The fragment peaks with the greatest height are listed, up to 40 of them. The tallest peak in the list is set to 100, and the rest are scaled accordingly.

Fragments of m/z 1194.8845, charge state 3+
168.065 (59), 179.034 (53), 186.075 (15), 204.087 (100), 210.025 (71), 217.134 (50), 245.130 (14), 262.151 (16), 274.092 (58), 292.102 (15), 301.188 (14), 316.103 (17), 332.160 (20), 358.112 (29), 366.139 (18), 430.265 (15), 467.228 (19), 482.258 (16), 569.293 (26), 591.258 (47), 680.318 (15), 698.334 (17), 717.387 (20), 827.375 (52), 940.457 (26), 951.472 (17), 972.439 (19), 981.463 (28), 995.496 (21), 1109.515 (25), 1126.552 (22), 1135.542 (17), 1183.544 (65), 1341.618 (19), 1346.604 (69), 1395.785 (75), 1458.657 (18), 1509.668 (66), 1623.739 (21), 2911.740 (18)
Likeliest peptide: PFSMQPHGVQYSVEQSGTLYYNELEESYTAK (very strong)
Modifications: none | Formula: C160H232N38O54S | Calculated mass: 3581.6297 Da | Mass error: +0.6 ppm | Explained intensity: 44% | Cleavages seen: 14 of 30 | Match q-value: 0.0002 | Source protein: ferroxidase (cp, A0A1S3KL83) | Organism: Salmo salar
Interpreted peaks: 482.26 (y(4)) | 569.29 (y(5)) | 698.33 (y(6)) | 827.38 (y(7)) | 940.46 (y(8)) | 1183.54 (y(10)) | 1346.60 (y(11)) | 1509.67 (y(12)) | 245.13 (b(2)) | 332.16 (b(3)) | 591.26 (b(5)) | 981.46 (b(9)) | 1109.52 (b(10)) | 680.32 (b(12) 2+) | 301.19 (y(3)-H2O) | 972.44 (b(18)-NH3 2+) | 217.13 (a(2))

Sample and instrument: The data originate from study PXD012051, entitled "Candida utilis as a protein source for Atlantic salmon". Sample: Salmo salar. Atlantic salmon were fed a fishmeal control diet or diets with soybean meal and/or Candida utilis yeast to study distal intestine responses and plasma proteome changes. Plasma from four fish per diet (fishmeal, soybean meal, soybean meal plus 200 g/kg C. utilis, fishmeal plus 200 g/kg C. utilis) was sampled after 30 days of feeding and analysed by label-free proteomics. Recorded for this sample: material: blood plasma. Digestion protease: trypsin. For these measurements the instrument was Q Exactive.